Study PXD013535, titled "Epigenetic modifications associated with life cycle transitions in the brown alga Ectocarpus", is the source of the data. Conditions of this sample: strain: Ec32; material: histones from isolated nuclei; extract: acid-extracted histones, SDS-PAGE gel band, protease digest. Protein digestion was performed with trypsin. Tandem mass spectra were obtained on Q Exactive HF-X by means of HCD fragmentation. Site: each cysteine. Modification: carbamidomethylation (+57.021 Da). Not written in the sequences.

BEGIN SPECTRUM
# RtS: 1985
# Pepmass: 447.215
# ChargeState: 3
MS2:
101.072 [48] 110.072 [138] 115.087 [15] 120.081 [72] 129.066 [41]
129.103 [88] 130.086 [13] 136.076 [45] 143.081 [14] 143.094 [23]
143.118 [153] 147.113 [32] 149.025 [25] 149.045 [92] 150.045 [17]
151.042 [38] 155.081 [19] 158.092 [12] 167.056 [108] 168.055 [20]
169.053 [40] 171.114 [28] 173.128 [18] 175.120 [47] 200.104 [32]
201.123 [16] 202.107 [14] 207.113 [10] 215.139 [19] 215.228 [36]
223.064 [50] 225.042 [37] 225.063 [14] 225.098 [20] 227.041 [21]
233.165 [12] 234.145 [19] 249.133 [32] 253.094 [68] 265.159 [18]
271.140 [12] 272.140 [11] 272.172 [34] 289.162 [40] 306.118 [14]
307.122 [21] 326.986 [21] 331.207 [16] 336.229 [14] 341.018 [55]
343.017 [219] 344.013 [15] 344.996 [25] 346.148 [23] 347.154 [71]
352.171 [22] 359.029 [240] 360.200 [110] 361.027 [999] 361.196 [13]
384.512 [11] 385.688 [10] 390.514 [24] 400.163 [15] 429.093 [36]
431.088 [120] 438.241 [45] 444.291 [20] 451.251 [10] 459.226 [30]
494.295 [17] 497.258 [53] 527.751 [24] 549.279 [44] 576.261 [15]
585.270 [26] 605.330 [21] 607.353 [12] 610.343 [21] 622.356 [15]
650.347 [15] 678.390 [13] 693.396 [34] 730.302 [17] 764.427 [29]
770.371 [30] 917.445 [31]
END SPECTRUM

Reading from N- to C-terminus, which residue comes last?
The residue is arginine (R).

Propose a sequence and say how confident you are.
GIDHFCIHAGGR [99%]

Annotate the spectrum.
143.118 [a_2], 110.072 [immonium H], 360.200 [y_4], 120.081 [immonium F], 497.258 [y_5], 175.120 [y_1], 289.162 [y_3], 249.133 [y_5++], 917.445 [y_8], 459.226 [y_8++], 770.371 [y_7], 171.114 [b_2], 585.270 [y_10++], 527.751 [y_9++], 390.514 [y_10+++], 352.171 [y_9+++], 610.343 [y_6], 730.302 [b_6], 576.261 [y_10-H2O++], 400.163 [int(DHF)], 158.092 [y_1-NH3], 272.140 [y_3-NH3], 385.688 [y_7++]
Apparently also in the isolation window: GAAAQFISK/2 at m/z 446.75, with 129.066 [b_2], 147.113 [y_1], 200.104 [b_3], 234.145 [y_2], 271.140 [b_4], 494.295 [y_4], 622.356 [y_5], 693.396 [y_6], 764.427 [y_7]